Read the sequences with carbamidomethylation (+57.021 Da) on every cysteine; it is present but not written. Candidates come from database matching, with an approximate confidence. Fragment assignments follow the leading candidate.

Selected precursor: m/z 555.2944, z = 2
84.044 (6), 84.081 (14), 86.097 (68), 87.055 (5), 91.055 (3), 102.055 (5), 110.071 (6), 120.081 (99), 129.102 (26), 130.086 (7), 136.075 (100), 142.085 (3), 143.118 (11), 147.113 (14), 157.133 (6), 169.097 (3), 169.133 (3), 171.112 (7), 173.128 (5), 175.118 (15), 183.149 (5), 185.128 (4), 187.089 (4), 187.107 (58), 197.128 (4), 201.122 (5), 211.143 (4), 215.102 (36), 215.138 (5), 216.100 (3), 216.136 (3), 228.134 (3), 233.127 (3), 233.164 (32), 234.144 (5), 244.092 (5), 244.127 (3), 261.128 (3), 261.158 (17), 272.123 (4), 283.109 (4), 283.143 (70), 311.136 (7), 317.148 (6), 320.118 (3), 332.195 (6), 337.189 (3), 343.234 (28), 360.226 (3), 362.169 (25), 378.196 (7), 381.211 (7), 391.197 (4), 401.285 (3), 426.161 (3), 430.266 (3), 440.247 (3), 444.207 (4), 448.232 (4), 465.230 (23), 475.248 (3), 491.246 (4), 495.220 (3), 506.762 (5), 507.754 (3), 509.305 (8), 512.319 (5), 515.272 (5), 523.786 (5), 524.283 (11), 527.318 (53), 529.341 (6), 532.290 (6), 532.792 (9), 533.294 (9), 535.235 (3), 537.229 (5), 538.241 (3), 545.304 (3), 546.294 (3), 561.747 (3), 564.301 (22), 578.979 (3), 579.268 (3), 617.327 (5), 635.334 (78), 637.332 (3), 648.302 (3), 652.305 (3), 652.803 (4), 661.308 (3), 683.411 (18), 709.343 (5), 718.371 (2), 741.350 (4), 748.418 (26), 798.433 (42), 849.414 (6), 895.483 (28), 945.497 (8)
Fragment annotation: y1 147.113, y2 234.144, y4 378.196, y5 465.230, y6 564.301, y7 635.334, y8 748.418, y9 895.483, b2 215.102, b3 362.169, b4 475.248, b5 546.294, y1-H2O 129.102, y1-NH3 130.086, y2-H2O 216.136, y7-H2O 617.327, a2 187.107, internal AV-CO 143.118, internal IA-CO 157.133, internal AV 171.112, internal IA 185.128, internal FI-CO 233.164, internal VSG 244.127, internal FI 261.158, internal FIA 332.195, internal VFI 360.226, K-NH3 immonium 84.081, L/I immonium 86.097, F immonium 120.081
Possible peptides:
#1 DVFIAVSGSSK	very high
Elemental formula: C49H80N12O17 | Mass error: -2.0 ppm | Cleavages seen: 8 of 10 | Protein's organism: Bacillus atrophaeus | Observed mass: 1108.574 Da

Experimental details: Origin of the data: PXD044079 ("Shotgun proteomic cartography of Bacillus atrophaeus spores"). Sample organism: Bacillus atrophaeus ATCC 9372. Conditions of this sample: strain: ATCC 9372; material: spores; extract: SDS-PAGE single band, trypsin digest. Digest: trypsin. The instrument in this experiment was Q Exactive HF.